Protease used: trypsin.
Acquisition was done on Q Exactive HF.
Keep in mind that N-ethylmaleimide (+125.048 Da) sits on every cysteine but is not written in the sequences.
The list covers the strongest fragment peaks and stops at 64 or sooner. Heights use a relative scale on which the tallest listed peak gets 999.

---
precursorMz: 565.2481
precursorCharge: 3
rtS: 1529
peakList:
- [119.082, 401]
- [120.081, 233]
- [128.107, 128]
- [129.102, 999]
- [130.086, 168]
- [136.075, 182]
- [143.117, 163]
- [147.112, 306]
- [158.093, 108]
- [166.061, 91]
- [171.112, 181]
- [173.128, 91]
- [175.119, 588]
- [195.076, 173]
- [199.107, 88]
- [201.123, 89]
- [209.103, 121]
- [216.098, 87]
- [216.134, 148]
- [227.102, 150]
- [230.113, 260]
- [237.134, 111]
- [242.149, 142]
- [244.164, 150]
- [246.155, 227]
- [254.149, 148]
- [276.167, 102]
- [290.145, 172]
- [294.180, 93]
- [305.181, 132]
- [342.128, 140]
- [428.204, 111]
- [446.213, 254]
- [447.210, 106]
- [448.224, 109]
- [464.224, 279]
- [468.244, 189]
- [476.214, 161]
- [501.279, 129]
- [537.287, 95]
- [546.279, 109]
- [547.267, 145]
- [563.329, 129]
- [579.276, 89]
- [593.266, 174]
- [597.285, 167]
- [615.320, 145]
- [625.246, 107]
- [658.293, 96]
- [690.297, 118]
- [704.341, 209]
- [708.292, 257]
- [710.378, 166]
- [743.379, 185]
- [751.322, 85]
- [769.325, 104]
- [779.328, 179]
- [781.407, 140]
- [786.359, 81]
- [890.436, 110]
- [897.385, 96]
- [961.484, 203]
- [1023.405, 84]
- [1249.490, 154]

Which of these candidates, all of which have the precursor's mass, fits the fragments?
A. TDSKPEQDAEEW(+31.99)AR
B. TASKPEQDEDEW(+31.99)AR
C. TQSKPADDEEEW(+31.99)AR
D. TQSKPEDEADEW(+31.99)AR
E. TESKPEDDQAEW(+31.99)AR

Option D, TQSKPEDEADEW(+31.99)AR. b and y ions that find a matching peak: 6 for A, 5 for B, 7 for C, 11 for D and 4 for E.

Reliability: 90%
Peak labels:
158.093 y1-NH3+
175.119 y1+
230.113 b2+
246.155 y2+
342.128 int(PED)
446.213 y3-H2O+
464.224 y3+
593.266 y4+
625.246 y10++
708.292 y5+
769.325 b7-NH3+
779.328 y6+
786.359 b7+
897.385 b8-H2O+
1023.405 y8+
1249.490 y10+